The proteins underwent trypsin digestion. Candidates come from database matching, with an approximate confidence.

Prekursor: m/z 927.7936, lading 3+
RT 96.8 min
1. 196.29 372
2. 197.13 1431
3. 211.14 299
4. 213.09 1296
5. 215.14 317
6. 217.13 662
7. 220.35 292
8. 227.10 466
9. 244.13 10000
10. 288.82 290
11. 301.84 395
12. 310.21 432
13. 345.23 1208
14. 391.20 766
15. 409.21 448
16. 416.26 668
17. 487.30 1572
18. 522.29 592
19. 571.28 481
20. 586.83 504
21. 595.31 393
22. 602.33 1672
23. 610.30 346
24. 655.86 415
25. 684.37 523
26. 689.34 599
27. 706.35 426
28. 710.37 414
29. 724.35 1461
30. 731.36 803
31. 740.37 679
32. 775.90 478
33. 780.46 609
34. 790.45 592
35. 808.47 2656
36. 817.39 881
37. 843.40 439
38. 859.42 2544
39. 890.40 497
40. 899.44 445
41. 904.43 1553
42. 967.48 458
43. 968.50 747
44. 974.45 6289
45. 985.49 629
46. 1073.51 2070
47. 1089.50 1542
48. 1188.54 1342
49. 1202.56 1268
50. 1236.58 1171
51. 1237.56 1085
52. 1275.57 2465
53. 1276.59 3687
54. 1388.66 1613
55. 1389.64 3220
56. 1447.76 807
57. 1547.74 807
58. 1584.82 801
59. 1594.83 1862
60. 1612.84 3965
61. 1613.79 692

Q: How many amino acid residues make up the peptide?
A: It has 26 residues.

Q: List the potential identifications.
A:
1. WAAELLDSVPDPVLSDVDQEDAAGLR | near certain, 99%

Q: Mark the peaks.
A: 310.21 is int. PVL; 345.23 is y3; 409.21 is int. VPDP; 416.26 is y4; 487.30 is y5; 571.28 is b5; 602.33 is y6; 684.37 is b6; 731.36 is y7; 859.42 is y8; 967.48 is b9-H2O; 974.45 is y9; 985.49 is b9; 1073.51 is y10; 1188.54 is y11; 1275.57 is y12; 1276.59 is y12 isotope; 1388.66 is y13